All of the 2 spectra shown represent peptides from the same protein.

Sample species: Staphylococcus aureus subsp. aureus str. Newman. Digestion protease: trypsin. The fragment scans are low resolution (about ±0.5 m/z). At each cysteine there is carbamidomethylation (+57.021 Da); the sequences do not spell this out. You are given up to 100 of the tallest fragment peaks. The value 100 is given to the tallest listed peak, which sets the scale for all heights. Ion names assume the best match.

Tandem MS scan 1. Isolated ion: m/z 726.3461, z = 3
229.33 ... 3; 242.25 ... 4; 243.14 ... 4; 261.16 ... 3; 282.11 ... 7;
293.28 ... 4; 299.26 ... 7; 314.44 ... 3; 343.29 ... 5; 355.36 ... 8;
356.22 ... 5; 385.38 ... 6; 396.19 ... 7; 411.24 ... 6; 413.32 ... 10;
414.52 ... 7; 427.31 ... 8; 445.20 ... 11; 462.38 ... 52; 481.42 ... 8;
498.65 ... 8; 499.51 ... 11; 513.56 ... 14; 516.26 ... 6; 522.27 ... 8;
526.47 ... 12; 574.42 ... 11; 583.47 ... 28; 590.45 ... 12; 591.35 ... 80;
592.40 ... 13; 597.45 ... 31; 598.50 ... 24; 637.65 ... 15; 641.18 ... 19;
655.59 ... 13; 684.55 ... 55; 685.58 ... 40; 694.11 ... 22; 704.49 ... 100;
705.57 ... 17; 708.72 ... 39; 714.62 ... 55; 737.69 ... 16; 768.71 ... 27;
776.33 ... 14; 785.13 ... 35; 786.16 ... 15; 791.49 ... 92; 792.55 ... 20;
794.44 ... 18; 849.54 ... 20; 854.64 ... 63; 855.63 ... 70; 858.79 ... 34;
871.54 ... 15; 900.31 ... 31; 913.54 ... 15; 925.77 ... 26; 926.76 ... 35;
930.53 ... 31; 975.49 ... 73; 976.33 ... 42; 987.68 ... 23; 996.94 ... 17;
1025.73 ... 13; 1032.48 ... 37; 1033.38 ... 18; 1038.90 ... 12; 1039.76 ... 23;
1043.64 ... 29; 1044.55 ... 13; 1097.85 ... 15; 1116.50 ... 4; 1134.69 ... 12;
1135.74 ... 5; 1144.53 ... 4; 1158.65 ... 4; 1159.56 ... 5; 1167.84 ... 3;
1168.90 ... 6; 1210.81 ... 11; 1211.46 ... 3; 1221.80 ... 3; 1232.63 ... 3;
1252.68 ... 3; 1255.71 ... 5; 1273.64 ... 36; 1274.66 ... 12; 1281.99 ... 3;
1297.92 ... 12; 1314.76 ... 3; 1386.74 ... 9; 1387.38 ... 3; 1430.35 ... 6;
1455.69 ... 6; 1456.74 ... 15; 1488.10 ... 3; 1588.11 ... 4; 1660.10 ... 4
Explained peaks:
* 299.26 = y2
* 462.38 = y3
* 591.35 = y4
* 704.49 = y5
* 791.49 = y6
* 1134.69 = y9
* 1032.48 = y18++
* 516.26 = b5
* 930.53 = b9
* 1043.64 = b10
* 522.27 = b10++
* 1158.65 = b11
* 1273.64 = b12
* 637.65 = b12++
* 1386.74 = b13
* 694.11 = b13++
* 737.69 = b14++
* 858.79 = b16++
* 574.42 = y4-NH3
* 987.68 = y17-H2O++
* 913.54 = b9-NH3
* 513.56 = b10-H2O++
* 1255.71 = b12-H2O
* 1455.69 = b14-H2O
* 1456.74 = b14-NH3
* 785.13 = b15-H2O++
* 849.54 = b16-H2O++
* 996.94 = b18++ or y17++
* 592.40 = y4 13C
* 705.57 = y5 13C
* 792.55 = y6 13C
* 1044.55 = b10 13C
* 1135.74 = y9 13C
* 1274.66 = b12 13C
Plausible peptides:
1. NATDNATELIDDLSLEYNR(+10.01) | 99%

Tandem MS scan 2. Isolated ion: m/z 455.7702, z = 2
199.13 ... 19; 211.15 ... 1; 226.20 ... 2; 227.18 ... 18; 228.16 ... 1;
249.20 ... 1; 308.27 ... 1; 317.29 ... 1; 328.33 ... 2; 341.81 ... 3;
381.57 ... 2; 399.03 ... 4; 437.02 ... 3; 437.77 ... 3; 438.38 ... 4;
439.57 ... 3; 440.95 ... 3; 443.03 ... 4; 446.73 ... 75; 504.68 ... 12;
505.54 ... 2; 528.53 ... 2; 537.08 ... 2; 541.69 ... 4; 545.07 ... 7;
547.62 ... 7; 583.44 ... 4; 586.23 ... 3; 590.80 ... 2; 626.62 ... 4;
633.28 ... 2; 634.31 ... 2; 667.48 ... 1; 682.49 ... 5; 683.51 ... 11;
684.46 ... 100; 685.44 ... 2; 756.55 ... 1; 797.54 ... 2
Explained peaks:
* 226.20 = y2
* 583.44 = y5
* 684.46 = y6
* 797.54 = y7
* 227.18 = b2
* 685.44 = b6
* 199.13 = a2
* 446.73 = precursor-H2O++
Plausible peptides:
1. LITDIEAK(+8.01) | 99%

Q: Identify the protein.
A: ATP synthase gamma chain (atpG, A6QIU8).

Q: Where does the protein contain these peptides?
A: LITDIEAK (99-106), NATDNATELIDDLSLEYNR (249-267).

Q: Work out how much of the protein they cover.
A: 9% of the protein: 27 of 288 residues.